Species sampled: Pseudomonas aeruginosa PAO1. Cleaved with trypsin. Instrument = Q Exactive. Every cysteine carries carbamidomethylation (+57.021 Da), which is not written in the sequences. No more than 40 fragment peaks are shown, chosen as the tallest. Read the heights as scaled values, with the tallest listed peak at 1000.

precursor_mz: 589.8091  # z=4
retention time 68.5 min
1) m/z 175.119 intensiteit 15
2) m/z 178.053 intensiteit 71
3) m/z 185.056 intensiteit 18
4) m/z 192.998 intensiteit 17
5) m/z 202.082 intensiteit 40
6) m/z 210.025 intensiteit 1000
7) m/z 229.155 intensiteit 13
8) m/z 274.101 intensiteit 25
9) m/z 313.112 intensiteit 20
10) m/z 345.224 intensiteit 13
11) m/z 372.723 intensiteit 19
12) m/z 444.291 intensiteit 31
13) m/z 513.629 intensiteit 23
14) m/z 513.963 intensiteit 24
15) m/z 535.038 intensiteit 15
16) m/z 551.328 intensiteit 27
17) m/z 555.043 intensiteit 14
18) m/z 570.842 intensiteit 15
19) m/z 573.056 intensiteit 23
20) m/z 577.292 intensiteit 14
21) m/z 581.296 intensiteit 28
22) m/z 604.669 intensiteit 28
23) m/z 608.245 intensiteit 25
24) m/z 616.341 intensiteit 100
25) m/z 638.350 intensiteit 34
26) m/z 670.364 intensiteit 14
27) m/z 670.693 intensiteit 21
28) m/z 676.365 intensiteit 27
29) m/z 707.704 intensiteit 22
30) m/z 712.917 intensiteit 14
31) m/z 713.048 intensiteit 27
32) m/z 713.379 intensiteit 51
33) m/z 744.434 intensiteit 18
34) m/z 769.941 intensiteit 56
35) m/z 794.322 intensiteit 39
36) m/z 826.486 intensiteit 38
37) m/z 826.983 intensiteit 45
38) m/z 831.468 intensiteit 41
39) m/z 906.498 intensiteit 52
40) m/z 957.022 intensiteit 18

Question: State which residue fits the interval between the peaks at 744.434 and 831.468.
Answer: A residue mass of 87.032, that of serine (S), matches the observed gap of 87.034.

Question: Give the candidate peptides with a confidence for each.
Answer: SNQNTCINQRPLVSKGDVVAR, confident

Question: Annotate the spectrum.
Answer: 175.119 y1; 185.056 b2-NH3; 202.082 b2; 313.112 b3-NH3; 345.224 y3; 372.723 y7++; 444.291 y4; 513.629 y14+++; 513.963 y14+++ isotope; 551.328 y15+++; 570.842 y11++; 604.669 y16+++; 616.341 y6; 638.350 y17+++; 676.365 y18+++; 712.917 y13++; 744.434 y7; 769.941 y14++; 826.486 y15++; 826.983 y15++ isotope; 831.468 y8; 906.498 y16++; 957.022 y17++

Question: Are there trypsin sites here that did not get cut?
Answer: After K15; 1 in total.

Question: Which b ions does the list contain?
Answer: b2.

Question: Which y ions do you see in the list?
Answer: y1, y3, y4, y6, y7, y8, y11, y13, y14, y15, y16, y17 and y18.

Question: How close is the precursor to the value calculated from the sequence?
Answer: Error -0.2 ppm vs. calculated m/z 589.8092.